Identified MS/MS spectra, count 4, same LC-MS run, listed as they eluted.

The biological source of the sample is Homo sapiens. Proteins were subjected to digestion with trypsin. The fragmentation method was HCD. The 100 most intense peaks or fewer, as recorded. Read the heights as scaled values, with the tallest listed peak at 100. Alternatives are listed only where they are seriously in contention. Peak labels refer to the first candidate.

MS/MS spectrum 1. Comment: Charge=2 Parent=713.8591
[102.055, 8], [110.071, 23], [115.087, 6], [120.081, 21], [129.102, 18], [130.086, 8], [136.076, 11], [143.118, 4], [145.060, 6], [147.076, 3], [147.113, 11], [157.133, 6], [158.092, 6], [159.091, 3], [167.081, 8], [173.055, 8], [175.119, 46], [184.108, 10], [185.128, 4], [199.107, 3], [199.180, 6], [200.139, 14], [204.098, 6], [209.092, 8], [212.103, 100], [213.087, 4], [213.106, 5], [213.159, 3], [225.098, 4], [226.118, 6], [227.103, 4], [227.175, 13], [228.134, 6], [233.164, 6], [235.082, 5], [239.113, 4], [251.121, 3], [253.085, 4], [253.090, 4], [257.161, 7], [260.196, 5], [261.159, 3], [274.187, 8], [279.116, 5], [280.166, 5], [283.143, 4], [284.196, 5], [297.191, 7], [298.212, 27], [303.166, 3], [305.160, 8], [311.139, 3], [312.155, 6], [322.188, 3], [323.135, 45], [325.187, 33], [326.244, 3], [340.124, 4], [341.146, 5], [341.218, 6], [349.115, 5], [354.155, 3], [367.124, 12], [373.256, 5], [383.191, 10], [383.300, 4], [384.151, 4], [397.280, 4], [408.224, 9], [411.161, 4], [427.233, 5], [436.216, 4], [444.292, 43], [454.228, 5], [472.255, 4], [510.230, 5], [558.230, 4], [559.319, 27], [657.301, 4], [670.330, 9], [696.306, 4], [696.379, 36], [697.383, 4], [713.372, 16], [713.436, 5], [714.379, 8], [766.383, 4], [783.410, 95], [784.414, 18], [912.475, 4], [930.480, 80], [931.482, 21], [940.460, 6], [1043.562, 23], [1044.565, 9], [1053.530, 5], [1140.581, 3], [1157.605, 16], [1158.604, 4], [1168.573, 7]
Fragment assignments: y1 +R (175.119), y2 +V (274.187), y3 +V (373.256), y4 +A (444.292), y5 +D (559.319), y6 +H (696.379), y7 +S (783.410), y8 +F (930.480), y9 +L (1043.562), y10 +N (1157.605), b1 +[Carbamyl]-E (173.055), b3 +PN (384.151), y1-NH3 (158.092), y2-NH3 (257.161), y7-NH3 (766.383), y8-H2O (912.475), y10-NH3 (1140.581), b3-NH3 (367.124), a1 (145.060), int. PN-CO (184.108), int. NL-CO (200.139), int. PN (212.103), int. SH (225.098), int. NL (228.134), int. LF-CO (233.164), int. HD (253.090), int. LF (261.159), int. PNL (325.187), int. SHD (340.124), int. SHDA (411.161), int. PNLF (472.255), immonium E (102.055), immonium H (110.071), immonium F (120.081), int. PN isotope (213.106), y6 isotope (697.383), y7 isotope (784.414), y8 isotope (931.482), y9 isotope (1044.565), y10 isotope (1158.604)
Candidate peptides: {"[Carbamyl]-EPNLFSHDAVVR": "confident"}
PTMs: carbamylation on the N-terminus | Molecular formula: C62H95N19O20 | Share of listed intensity explained: 64% | Protein: Proto-oncogene c-Rel (REL, Q04864) | Taxon: Homo sapiens | Residues whose order the peaks leave open: none

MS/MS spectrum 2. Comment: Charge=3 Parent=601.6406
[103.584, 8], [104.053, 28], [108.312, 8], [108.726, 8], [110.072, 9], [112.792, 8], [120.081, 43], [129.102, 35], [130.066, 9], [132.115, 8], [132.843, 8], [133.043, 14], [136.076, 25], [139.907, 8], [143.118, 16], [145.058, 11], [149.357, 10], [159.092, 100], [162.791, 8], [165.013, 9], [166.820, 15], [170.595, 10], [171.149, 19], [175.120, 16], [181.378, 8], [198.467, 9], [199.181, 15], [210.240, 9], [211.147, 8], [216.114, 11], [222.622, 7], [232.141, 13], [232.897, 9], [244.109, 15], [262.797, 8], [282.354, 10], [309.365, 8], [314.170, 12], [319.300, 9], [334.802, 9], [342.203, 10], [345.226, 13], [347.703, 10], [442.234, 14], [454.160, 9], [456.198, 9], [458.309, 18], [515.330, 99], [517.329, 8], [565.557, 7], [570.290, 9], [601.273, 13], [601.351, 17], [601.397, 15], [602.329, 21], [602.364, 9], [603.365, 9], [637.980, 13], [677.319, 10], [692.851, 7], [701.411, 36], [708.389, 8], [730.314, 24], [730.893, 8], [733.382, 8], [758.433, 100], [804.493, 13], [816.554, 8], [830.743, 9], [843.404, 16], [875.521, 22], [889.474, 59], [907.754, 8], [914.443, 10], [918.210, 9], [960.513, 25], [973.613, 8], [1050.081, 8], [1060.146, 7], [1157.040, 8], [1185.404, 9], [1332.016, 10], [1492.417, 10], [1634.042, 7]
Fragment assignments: y1 +R (175.120), y2 +G (232.141), y3 +L (345.226), y4 +L (458.309), y5 +G (515.330), y6 +W (701.411), y7 +G (758.433), y8 +M (889.474), y9 +A (960.513), b5 (442.234), b6 +Q (570.290), b7 +C[Carbamidomethyl] (730.314), b8 +L (843.404), b9 +A (914.443), a2 (143.118), int. GW-CO (216.114), int. GW (244.109), immonium M (104.053), immonium C(cam) (133.043), immonium W (159.092)
Candidate peptides: {"LGN[Deamidated]GVQC[Carbamidomethyl]LAMGWGLLGR": "confident"}
PTMs: deamidation on N3 and carbamidomethylation on C7 | Molecular formula: C78H127N23O22S2 | Share of listed intensity explained: 47% | Protein: Neutrophil elastase (ELANE, P08246) | Taxon: Homo sapiens | Residues whose order the peaks leave open: L1-V5

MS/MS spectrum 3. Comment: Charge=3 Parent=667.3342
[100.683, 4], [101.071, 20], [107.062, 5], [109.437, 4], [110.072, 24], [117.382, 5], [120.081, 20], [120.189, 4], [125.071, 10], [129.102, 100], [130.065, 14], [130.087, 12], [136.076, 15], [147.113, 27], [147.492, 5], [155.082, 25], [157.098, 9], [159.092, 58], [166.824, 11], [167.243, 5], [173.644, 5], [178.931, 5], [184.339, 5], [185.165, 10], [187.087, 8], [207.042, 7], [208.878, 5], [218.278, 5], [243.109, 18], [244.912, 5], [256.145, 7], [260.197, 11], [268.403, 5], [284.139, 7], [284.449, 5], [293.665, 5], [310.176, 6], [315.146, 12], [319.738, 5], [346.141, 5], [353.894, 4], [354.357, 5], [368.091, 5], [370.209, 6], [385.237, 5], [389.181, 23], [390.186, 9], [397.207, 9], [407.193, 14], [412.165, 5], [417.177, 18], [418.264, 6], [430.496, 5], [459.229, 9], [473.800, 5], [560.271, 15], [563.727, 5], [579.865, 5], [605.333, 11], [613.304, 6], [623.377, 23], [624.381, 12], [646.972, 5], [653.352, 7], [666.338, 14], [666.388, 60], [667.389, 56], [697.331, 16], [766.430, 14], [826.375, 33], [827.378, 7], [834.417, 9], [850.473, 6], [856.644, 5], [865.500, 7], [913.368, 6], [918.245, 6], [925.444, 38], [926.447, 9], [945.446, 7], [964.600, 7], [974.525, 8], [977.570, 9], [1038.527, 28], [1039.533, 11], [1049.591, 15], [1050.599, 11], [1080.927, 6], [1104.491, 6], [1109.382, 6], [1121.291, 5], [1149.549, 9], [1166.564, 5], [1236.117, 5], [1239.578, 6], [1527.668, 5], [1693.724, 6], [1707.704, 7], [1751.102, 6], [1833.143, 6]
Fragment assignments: y1 +K (147.113), y2 +Y (310.176), y3 +S (397.207), y4 +Y (560.271), y5 +H (697.331), y6 +E (826.375), y7 +V (925.444), y8 +L (1038.527), b6 (834.417), y1-H2O (129.102), y1-NH3 (130.087), y9-NH3 (1149.549), b3-NH3 (417.177), b7-NH3 (945.446), immonium Q (101.071), immonium H (110.072), immonium F (120.081), immonium Y (136.076), immonium W (159.092), y6 isotope (827.378), y7 isotope (926.447), y8 isotope (1039.533)
Candidate peptides: {"[Carbamyl]-KFDTLWQLVEHYSYK": "confident"}
PTMs: carbamylation on the N-terminus | Molecular formula: C95H134N22O26 | Share of listed intensity explained: 41% | Protein: Tyrosine-protein kinase SYK (SYK, P43405) | Taxon: Homo sapiens | Residues whose order the peaks leave open: K1-W6

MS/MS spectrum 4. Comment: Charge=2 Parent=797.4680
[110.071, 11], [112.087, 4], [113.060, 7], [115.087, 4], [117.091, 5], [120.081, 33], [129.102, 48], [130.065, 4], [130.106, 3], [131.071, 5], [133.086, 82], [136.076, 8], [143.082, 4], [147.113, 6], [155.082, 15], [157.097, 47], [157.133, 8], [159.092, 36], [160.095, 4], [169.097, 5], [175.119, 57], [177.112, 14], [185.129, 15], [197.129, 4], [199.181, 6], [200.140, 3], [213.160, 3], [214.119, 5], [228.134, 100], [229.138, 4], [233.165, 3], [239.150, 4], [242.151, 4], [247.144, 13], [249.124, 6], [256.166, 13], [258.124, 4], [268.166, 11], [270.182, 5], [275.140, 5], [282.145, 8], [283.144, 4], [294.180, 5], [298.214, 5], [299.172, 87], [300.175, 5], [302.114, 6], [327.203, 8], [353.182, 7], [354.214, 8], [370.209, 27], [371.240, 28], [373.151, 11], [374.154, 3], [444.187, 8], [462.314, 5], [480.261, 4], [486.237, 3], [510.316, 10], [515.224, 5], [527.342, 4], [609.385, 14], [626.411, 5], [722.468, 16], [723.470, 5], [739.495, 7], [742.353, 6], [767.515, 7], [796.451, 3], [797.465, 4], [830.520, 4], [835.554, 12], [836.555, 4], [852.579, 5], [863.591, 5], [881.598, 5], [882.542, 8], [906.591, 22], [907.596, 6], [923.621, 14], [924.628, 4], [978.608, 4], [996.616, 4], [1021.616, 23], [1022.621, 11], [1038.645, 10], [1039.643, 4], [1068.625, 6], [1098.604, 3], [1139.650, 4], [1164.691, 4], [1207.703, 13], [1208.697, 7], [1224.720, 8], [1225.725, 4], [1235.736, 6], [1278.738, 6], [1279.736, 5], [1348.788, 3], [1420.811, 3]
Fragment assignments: y1 +R (175.119), y3 +PV (371.240), y4 +R (527.342), y5 +V (626.411), y6 +I (739.495), y7 +L (852.579), y8 +A (923.621), y8(2+) (462.314), y9 +D (1038.645), y10 +W (1224.720), b1 +[Carbamyl]-L (157.097), b2 +A (228.134), b3 +A (299.172), b4 +A (370.209), b7 +WDA (742.353), y3-NH3 (354.214), y4-NH3 (510.316), y5-NH3 (609.385), y6-NH3 (722.468), y7-NH3 (835.554), y8-NH3 (906.591), y9-NH3 (1021.616), y10-NH3 (1207.703), y11-NH3 (1278.738), y12-H2O (1348.788), y13-NH3 (1420.811), a1 (129.102), a2 (200.140), precursor(2+) (797.465), int. AA-CO (115.087), int. AA (143.082), int. AL-CO (157.133), int. AL (185.129), int. PV (197.129), int. IV (213.160), int. AAA (214.119), int. AW (258.124), int. ALI (298.214), int. WD (302.114), int. AWD (373.151), int. AAWD (444.187), int. WDAL (486.237), immonium R-NH3 (112.087), immonium W (159.092), a1 isotope (130.106), immonium W isotope (160.095), b2 isotope (229.138), b3 isotope (300.175), int. AWD isotope (374.154), y6-NH3 isotope (723.470), y7-NH3 isotope (836.555), y8-NH3 isotope (907.596), y8 isotope (924.628), y9-NH3 isotope (1022.621), y9 isotope (1039.643), y10-NH3 isotope (1208.697), y10 isotope (1225.725), y11-NH3 isotope (1279.736)
Candidate peptides: {"[Carbamyl]-LAAAWDALIVRPVR": "confident"}
PTMs: carbamylation on the N-terminus | Molecular formula: C73H120N22O18 | Share of listed intensity explained: 68% | Protein: ADP-dependent glucokinase (ADPGK, Q9BRR6) | Taxon: Homo sapiens | Residues whose order the peaks leave open: P12-V13